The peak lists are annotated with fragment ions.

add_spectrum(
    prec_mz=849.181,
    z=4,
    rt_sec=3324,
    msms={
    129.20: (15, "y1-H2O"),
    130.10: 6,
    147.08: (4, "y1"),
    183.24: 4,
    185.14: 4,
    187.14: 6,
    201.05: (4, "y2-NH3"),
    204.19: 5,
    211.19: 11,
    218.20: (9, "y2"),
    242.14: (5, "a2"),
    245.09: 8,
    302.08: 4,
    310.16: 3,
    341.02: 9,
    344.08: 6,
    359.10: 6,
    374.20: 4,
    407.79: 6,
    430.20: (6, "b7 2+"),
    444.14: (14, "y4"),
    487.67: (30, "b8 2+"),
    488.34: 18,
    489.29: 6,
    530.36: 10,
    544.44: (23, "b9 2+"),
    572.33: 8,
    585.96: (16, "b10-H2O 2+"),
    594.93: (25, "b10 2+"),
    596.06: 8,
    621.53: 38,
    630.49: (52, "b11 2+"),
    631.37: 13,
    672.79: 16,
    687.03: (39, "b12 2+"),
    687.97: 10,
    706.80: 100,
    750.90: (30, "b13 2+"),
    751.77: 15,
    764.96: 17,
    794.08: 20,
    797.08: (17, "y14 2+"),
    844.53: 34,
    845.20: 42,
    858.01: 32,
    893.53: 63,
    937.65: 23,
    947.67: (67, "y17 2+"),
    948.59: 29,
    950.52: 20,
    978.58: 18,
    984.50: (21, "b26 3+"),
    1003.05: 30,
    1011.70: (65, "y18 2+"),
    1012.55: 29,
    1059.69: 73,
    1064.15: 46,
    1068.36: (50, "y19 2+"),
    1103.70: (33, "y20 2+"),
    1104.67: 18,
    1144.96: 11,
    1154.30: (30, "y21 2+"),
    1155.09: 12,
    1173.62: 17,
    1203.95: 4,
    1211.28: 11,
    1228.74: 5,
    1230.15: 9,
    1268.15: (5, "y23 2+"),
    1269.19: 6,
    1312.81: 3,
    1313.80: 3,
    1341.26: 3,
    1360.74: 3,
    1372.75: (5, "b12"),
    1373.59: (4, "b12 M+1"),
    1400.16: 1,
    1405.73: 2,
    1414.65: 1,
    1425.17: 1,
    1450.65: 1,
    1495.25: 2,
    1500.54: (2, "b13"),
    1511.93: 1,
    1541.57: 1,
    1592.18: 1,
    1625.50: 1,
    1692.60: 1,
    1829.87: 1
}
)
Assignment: LRSFSMHDLTAIQGDEPVGHRPYQTLPEAK
Match probability: 0.90
Mods: none | Backbone bonds with an ion: 11 of 29 | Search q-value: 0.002 | Order taken from the database: L1-H7, G14-E16, P17-L26, P27-E28

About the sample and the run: The sample derives from Mus musculus. Recorded for this sample: strain: Swiss; material: brain synaptic membrane fraction; time: postnatal day 15; extract: immunoprecipitation, on-bead tryptic digest. Digest: trypsin. Spectra were acquired by HCD fragmentation; the instrument was Orbitrap Fusion Lumos. MS2 resolution: low (0.5 m/z tolerance).